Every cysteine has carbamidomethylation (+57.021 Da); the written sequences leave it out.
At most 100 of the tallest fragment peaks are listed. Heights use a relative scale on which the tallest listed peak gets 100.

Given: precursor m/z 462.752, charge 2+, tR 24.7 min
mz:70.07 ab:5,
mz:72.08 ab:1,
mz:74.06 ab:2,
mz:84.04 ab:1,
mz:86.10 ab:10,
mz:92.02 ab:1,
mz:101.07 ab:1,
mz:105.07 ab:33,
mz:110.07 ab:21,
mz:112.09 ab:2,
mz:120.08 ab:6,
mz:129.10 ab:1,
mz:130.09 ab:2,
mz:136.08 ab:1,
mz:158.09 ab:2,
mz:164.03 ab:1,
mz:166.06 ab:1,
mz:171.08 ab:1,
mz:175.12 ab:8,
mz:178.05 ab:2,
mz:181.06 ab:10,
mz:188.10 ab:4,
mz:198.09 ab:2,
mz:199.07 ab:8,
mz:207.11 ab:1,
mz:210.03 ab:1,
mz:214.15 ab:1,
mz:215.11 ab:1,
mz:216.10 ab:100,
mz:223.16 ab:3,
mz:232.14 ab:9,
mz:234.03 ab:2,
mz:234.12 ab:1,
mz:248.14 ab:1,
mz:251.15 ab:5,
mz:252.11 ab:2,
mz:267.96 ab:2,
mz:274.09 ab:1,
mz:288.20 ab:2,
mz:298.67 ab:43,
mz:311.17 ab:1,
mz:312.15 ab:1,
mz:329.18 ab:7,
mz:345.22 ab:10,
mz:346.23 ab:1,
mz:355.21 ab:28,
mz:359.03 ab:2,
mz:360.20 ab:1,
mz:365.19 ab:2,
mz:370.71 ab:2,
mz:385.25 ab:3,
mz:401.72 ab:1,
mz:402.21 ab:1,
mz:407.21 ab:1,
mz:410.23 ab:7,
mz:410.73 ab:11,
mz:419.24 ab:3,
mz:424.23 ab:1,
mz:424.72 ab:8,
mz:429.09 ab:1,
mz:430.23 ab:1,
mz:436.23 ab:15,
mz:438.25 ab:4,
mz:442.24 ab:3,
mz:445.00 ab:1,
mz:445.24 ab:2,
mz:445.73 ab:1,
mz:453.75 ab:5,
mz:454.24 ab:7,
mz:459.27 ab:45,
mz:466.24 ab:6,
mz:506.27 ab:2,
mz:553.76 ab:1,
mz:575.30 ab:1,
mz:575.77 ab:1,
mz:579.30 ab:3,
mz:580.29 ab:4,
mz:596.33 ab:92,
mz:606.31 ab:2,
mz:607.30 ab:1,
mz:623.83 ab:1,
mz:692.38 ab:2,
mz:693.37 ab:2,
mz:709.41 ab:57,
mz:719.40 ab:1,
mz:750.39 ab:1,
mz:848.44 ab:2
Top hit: SQIHNLGR [very high, 99%]
Mods: none; Formula: C38H65N15O12; Theoretical neutral mass: 923.4937 Da; Bonds covered: 7 of 7; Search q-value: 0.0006; Source protein: Lysyl oxidase homolog 3 (LOXL3, P58215); Taxon: Homo sapiens; Observed mass: 923.489 Da; Specificity: one end was not made by the enzyme; Order not fixed by the main ion series: none
Peak assignments:
175.12: y1 +R
232.14: y2 +G
345.22: y3 +L
459.27: y4 +N
596.33: y5 +H
298.67: y5(2+)
709.41: y6 +I
355.21: y6(2+)
419.24: y7(2+) +Q
216.10: b2 +SQ
329.18: b3 +I
466.24: b4 +H
580.29: b5 +N
693.37: b6 +L
750.39: b7 +G
158.09: y1-NH3
215.11: y2-NH3
442.24: y4-NH3
579.30: y5-NH3
692.38: y6-NH3
410.73: y7-NH3(2+)
198.09: b2-H2O
199.07: b2-NH3
311.17: b3-H2O
312.15: b3-NH3
188.10: a2
438.25: a4
453.75: precursor-H2O(2+)
454.24: precursor-NH3(2+)
223.16: internal IH-CO
251.15: internal IH
252.11: internal HN
365.19: internal IHN
84.04: Q-NH3 immonium
86.10: L/I immonium
101.07: Q immonium
110.07: H immonium
112.09: R-NH3 immonium

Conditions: The sample derives from Homo sapiens. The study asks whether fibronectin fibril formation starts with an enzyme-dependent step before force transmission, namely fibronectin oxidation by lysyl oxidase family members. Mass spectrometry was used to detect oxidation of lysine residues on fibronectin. The proteins underwent trypsin digestion. Dissociation method: HCD.